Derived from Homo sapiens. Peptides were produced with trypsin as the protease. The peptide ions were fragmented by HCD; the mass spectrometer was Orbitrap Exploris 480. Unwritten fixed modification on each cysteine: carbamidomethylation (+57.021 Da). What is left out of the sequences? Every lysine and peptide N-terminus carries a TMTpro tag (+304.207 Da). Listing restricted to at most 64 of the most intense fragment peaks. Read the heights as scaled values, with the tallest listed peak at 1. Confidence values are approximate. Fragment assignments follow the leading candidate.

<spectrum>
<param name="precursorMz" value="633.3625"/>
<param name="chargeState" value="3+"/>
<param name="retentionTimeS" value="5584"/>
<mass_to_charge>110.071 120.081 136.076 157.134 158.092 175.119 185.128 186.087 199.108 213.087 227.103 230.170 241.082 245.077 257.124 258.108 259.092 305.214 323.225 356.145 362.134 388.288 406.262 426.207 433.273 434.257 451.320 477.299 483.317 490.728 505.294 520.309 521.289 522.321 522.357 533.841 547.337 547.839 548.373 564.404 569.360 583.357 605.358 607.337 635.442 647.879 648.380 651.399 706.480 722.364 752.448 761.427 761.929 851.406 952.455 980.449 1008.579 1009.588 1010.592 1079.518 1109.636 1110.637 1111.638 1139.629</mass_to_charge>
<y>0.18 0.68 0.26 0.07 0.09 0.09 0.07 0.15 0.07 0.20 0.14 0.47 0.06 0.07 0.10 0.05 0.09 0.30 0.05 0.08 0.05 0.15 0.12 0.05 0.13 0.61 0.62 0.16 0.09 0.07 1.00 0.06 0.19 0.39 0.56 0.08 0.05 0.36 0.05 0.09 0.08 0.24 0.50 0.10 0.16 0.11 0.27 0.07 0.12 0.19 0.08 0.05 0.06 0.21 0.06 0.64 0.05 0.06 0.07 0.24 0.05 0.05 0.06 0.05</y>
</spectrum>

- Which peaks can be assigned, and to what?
  451.320  y1 +K
522.357  y2 +A
635.442  y3 +L
706.480  y4 +A
433.273  b1 +Q
520.309  b2 +S
607.337  b3 +S
722.364  b4 +D
851.406  b5 +E
980.449  b6 +E
1079.518  b7 +V
952.455  a6
305.214  tag ion

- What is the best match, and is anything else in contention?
    QSSDEEVIALAK: 0.99

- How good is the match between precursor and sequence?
  A theoretical m/z of 633.3624 puts the error at +0.2 ppm.